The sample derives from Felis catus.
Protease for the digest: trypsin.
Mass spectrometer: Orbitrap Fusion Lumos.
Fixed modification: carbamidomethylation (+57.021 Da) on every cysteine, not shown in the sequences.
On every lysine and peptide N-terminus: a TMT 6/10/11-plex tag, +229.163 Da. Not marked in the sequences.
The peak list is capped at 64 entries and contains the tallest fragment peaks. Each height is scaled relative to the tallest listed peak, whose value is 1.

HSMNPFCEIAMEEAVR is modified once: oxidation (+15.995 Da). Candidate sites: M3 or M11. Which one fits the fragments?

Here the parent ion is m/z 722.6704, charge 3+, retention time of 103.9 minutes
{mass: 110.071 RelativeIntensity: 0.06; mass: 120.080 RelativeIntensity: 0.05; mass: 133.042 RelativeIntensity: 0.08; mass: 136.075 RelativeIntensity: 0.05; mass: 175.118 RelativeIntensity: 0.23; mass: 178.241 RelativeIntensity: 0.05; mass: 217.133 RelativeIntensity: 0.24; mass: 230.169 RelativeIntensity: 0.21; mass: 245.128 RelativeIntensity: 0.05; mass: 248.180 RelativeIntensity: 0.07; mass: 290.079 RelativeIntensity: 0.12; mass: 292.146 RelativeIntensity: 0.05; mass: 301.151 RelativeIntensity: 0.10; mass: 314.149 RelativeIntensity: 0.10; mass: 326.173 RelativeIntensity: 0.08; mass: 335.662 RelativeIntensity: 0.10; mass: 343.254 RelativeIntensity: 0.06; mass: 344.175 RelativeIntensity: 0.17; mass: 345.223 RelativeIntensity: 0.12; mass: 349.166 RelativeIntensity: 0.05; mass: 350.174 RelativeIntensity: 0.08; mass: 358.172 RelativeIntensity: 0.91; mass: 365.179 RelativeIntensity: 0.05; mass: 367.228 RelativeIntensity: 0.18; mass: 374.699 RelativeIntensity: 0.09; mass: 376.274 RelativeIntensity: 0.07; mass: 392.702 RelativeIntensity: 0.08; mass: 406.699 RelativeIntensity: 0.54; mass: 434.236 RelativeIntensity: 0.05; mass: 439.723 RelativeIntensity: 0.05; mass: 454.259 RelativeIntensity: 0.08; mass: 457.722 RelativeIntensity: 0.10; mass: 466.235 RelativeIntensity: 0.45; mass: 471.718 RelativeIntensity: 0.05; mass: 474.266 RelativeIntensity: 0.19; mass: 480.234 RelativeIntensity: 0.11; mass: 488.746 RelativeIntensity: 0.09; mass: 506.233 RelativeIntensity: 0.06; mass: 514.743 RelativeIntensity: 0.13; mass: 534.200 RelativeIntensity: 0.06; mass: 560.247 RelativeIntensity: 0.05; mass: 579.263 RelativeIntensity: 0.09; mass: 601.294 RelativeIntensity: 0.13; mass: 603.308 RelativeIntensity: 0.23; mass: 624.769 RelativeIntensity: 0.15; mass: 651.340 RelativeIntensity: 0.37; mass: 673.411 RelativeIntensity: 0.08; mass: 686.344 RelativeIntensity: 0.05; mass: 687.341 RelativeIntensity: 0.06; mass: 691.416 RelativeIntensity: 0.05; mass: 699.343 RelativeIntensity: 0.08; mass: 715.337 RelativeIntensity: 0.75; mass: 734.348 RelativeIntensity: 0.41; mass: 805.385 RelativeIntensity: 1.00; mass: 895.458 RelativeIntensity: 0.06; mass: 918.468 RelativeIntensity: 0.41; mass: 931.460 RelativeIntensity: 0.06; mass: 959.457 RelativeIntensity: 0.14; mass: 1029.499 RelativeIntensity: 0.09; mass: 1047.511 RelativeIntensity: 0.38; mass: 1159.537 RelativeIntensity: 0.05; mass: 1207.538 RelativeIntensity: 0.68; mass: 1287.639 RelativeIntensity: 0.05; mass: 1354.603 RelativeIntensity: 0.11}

Localized to M3: HSM[+15.9949]NPFCEIAMEEAVR. A fit to b4^2 at 358.172, b4 at 715.337 and y7 at 805.385 is obtained with M3 and not with M11.

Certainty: very high, 99%
Peak assignments:
m/z 805.385: y7
m/z 358.172: b4^2
m/z 715.337: b4
m/z 1207.538: y10
m/z 406.699: b5^2
m/z 734.348: y6
m/z 918.468: y8
m/z 1047.511: y9
m/z 651.340: b4-64
m/z 217.133: PF-28 internal
m/z 603.308: y5
m/z 175.118: y1
m/z 230.169: intact tag
m/z 474.266: y4
m/z 367.228: b1
m/z 624.769: b8^2
m/z 959.457: b6
m/z 601.294: b3
m/z 290.079: CE internal
m/z 345.223: y3
m/z 1354.603: y11
m/z 480.234: b6^2
m/z 301.151: b3^2
m/z 1029.499: y9-18
m/z 133.042: imm(C(cam))
m/z 454.259: b2
m/z 895.458: b6-64
m/z 931.460: a6
m/z 687.341: a4
m/z 110.071: imm(H)
m/z 534.200: PFCE internal
m/z 245.128: PF internal
m/z 471.718: b6-17^2
m/z 349.166: b4-18^2
m/z 560.247: b7^2
m/z 292.146: b3-18^2
m/z 120.080: imm(F)